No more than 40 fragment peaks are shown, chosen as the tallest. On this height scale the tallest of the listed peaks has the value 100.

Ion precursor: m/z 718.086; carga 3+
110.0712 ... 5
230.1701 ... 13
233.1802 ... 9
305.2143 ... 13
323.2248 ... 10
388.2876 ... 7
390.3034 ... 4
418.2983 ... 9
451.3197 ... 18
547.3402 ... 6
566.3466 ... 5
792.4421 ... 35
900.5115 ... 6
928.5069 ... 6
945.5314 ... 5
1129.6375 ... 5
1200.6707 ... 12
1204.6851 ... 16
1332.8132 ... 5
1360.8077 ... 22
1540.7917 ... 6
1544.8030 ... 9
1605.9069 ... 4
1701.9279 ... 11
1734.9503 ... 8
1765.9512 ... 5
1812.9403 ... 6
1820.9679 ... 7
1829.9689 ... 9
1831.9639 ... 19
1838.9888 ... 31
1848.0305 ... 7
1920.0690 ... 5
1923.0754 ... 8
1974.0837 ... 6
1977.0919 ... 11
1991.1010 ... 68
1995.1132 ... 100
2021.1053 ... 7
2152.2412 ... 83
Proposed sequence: [+304.2071]-IEQD[-18.0106]GVK[+304.2071]PEDK[+304.2071] 85%
Calculated mass: 2151.2357 Da
Observed mass: 2151.236 Da
Stretches of unproven order: Q3-V6, P8-E9
Ions assigned: 2152.2412 is parent, 792.4421 is y4, 1360.8077 is b7, 451.3197 is y1, 305.2143 is intact tag, 1701.9279 is b10, 418.2983 is b1, 1734.9503 is y10, 547.3402 is b2, 900.5115 is a6, 928.5069 is b6, 566.3466 is y2, 1332.8132 is a7, 1605.9069 is y9, 390.3034 is a1

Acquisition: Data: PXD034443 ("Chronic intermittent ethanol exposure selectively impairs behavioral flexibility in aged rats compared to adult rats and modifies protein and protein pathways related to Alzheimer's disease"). Material from Rattus norvegicus was analysed. The peptides come from proteins digested with trypsin. MS instrument: Q Exactive HF.